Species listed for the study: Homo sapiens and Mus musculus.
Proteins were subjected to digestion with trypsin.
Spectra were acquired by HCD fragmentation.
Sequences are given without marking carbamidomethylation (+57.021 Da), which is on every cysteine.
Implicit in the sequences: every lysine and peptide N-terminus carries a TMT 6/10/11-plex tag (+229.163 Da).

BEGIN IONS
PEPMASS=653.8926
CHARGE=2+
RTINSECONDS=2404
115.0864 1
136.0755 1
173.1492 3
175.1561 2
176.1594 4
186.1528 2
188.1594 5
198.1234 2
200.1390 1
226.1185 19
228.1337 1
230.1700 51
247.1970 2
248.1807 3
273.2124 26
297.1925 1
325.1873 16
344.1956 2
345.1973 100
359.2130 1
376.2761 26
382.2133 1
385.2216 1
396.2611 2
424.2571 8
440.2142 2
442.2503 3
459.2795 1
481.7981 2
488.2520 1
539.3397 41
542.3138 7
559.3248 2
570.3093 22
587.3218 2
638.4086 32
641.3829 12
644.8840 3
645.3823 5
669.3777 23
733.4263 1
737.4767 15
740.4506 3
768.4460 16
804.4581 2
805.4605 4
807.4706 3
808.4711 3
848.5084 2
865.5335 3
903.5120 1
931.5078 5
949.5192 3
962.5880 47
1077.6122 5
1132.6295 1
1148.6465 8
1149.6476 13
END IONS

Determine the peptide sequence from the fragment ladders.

Neutral precursor mass: 1305.771 Da, from m/z 653.8926 at charge 2+.

y ions in order from the C-terminus, measured from water plus a proton (19.018):
y1 376.2761: +357.2583 = K(+229.16)
y2 539.3397: +163.0636 = Y
y3 638.4086: +99.0689 = V
y4 737.4767: +99.0681 = V
y5 865.5335: +128.0568 = Q
y6 962.5880: +97.0545 = P
Last y ion to whole peptide (MH+): 344.19 = D with the terminal +229.16

The b-ion series, read from the N-terminus, with a start of 1.007 (one proton):
b1 345.1973: +344.1900 = D with the terminal +229.16
b2 442.2503: +97.0530 = P
b3 570.3093: +128.0590 = Q
b4 669.3777: +99.0684 = V
b5 768.4460: +99.0683 = V
b6 931.5078: +163.0618 = Y
The gap from the last b ion to the whole peptide (MH+, less water) is 357.26, which corresponds to K(+229.16)

Assigned peptide DPQVVYK, theoretical mass 1305.770 Da.

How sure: 0.99
Marked peaks: Imm-Y (136.0755); internal PQ-CO (198.1234); internal QV-CO (200.1390); internal PQ (226.1185); internal QV (228.1337); whole tag (230.1700); internal PQV (325.1873); b1 (345.1973); y1 (376.2761); internal PQVV (424.2571); b2 (442.2503); y6++ (481.7981); y2 (539.3397); a3 (542.3138); b3 (570.3093); internal PQVVY (587.3218); y3 (638.4086); a4 (641.3829); precursor-H2O++ (644.8840); precursor-NH3++ (645.3823); b4 (669.3777); y4 (737.4767); a5 (740.4506); b5 (768.4460); y5-NH3 (848.5084); y5 (865.5335); a6 (903.5120); b6 (931.5078); y6 (962.5880)